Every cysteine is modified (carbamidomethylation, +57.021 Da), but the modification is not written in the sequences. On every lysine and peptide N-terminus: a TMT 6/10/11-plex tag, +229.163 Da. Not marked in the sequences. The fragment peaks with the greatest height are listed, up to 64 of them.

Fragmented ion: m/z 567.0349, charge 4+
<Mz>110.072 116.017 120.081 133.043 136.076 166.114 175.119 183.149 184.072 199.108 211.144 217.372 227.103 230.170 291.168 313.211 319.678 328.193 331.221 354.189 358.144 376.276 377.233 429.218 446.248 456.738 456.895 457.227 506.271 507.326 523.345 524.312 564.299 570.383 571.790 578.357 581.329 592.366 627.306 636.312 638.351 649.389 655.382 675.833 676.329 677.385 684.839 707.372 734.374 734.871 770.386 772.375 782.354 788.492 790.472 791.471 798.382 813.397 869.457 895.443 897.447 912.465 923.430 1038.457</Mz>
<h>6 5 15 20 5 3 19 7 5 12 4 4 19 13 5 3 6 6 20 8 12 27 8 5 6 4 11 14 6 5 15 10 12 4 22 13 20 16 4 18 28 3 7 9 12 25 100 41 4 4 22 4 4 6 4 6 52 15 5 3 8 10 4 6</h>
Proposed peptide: FFGGCVPEMVLTHDDRR
Certainty: confident, 99%
Mods: only the fixed ones | Molecular formula: C96[13C]4H154N27[15N]O28S2 | Calculated mass: 2264.1033 Da | Intensity explained: 65% | Bonds covered: 12 of 16 | Protein match: Methionine--tRNA ligase, cytoplasmic (Mars1, D3Z941) | Organism: Rattus norvegicus | Neutral mass: 2264.110 Da
Ion assignments:
y1 175.119
y2 331.221
y2++ 166.114
y3 446.248
y7 912.465
y7++ 456.738
y8++ 506.271
y9++ 571.790
y10++ 636.312
y11++ 684.839
y11+++ 456.895
y12++ 734.374
b2 524.312
b3 581.329
b4 638.351
b5 798.382
b6 897.447
y2-H2O 313.211
y3-NH3 429.218
y6-NH3 782.354
y7-NH3 895.443
y10-H2O++ 627.306
y11-H2O++ 675.833
y11-NH3++ 676.329
a5 770.386
a6 869.457
int PE-CO 199.108
int PE 227.103
int PEM 358.144
imm. H 110.072
imm. F 120.081
imm. C(cam) 133.043
whole tag 230.170
y11+++ 13C 457.227
y12++ 13C 734.871

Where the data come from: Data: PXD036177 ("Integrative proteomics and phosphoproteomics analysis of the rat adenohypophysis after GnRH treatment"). The sample is from Rattus norvegicus. The sample: material: adenohypophysis; multiplexed conditions: negative control and GnRH (gonadorelin) treated. Proteins were proteolysed with trypsin. Fragmentation was carried out by HCD, with Q Exactive HF as the instrument.